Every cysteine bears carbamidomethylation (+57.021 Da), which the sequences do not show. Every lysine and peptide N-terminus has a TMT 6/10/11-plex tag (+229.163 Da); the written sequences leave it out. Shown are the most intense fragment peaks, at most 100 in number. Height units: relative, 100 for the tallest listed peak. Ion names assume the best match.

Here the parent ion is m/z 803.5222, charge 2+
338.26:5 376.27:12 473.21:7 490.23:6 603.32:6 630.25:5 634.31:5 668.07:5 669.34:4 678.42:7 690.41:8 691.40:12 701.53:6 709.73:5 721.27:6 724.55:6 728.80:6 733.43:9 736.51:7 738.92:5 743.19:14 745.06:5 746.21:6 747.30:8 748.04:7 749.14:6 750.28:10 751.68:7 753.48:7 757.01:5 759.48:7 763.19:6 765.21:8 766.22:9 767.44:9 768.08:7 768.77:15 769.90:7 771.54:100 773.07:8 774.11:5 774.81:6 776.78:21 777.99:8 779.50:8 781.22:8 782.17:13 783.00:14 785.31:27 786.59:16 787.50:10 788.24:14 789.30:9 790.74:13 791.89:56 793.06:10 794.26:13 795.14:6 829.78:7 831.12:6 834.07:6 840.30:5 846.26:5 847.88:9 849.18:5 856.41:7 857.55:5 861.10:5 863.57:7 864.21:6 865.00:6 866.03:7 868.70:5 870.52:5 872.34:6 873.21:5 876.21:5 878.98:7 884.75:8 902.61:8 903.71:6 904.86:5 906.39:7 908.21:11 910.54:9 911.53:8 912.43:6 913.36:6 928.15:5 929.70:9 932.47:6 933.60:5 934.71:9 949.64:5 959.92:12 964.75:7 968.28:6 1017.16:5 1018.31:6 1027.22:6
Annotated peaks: 376.27 is y1 +K, 490.23 is y2 +N, 603.32 is y3 +L, 750.28 is y4 +F, 630.25 is b4, 743.19 is b5 +I, 856.41 is b6 +L, 794.26 is precursor-H2O 2+, 857.55 is b6 isotope
Leading candidate: TISVILFLNK - 0.90
Formula: C71[13C]8H134N14[15N]2O18 | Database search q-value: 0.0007 | Protein: Guanine nucleotide-binding protein G(s) subunit alpha isoforms short (GNAS, P63092) | Organism: Homo sapiens | Measured neutral mass: 1605.030 Da | Stretches of unproven order: T1-V4

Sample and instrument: The biological material was derived from Homo sapiens. The sample: material: cells; health: high grade serous ovarian cancer; extract: acetyl-lysine peptide enrichment (acetylome); multiplexed conditions: cell line pairs (platinum-sensitive and resistant), carboplatin 8 h, 24 h or vehicle, plus bridge channel. Digestion enzyme: trypsin. Instrument: Orbitrap Fusion (fragmentation by CID). Fragment masses are of low resolution, good to about 0.5 m/z.